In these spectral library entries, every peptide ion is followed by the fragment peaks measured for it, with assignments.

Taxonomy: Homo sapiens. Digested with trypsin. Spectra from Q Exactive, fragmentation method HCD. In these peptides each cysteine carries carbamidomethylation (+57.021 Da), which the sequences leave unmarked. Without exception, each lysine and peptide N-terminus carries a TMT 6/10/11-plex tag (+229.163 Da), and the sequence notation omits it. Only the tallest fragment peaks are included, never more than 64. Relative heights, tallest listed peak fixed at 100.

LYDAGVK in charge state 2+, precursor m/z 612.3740
(120.081,2),(136.076,11) (immonium Y),(158.093,2),(169.134,2),(173.150,2),(175.119,5),
(175.156,2),(176.160,5),(186.153,2),(188.160,8),(217.134,2),(229.167,3),
(230.170,100) (intact tag),(230.182,2),(248.180,10),(285.010,2),(299.062,2),(313.244,2),
(315.259,23) (a1),(343.254,30) (b1),(343.693,2),(355.069,1),(356.069,1),(376.275,44) (y1),
(407.724,2),(441.247,2) (y6 2+),(458.272,2),(475.345,7) (y2),(477.234,2),(478.323,2) (a2),
(497.245,2),(505.316,2),(506.318,11) (b2),(525.270,1),(532.366,17) (y3),(574.302,2),
(603.403,49) (y4),(621.293,2),(621.344,55) (b3),(643.329,2),(652.350,2),(657.320,2),
(661.338,6),(664.387,2) (a4),(675.336,2),(687.596,1),(692.379,8) (b4),(718.429,14) (y5),
(733.413,1),(749.404,19) (b5),(760.419,3),(765.433,1),(788.421,7),(820.480,4) (a6),
(848.470,11) (b6),(866.488,2),(881.491,23) (y6),(895.506,2),(901.494,2),(994.575,10),
(1047.616,2),(1048.606,3),(1065.615,13),(1066.616,40)
Chance of being right: 99%

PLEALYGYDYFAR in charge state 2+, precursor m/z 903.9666
(120.081,24) (immonium F),(136.076,43) (immonium Y),(158.093,4) (y1-NH3),(173.150,3),(175.119,33) (y1),(183.149,5),
(186.153,10),(188.160,9),(211.145,3),(219.113,3) (internal FA),(221.092,4) (internal YG),(229.119,3),
(229.130,11) (y2-NH3),(230.170,96) (intact tag),(248.181,13),(251.103,3) (internal YD-CO),(279.098,4) (internal YD),(283.144,9) (internal YF-CO),
(311.139,12) (internal YF),(336.119,7) (internal GYD),(376.198,11) (y3-NH3),(376.276,16),(411.225,4),(412.312,24) (a2),
(440.307,16) (b2),(473.328,4),(499.183,13) (internal YGYD),(538.276,3) (y4-H2O),(541.355,14) (a3),(556.288,100) (y4),
(569.350,54) (b3),(612.395,4) (a4),(640.387,45) (b4),(654.290,3) (y5-NH3),(700.391,3),(725.474,8) (a5),
(753.472,47) (b5),(764.912,9),(769.372,3),(821.455,4),(843.539,3),(857.304,3),
(857.384,3),(891.403,14) (y7),(894.980,3),(916.535,18) (b6),(961.489,3),(973.561,13) (b7),
(1053.525,3),(1054.463,11) (y8),(1167.547,8) (y9),(1238.587,23) (y10),(1251.651,26) (b9),(1367.629,8) (y11),
(1398.538,3),(1480.696,8),(1577.766,21),(1631.777,10),(1634.791,4),(1648.802,18),
(1649.791,24),(1651.800,18),(1652.808,33),(1795.796,3)
Chance of being right: 99%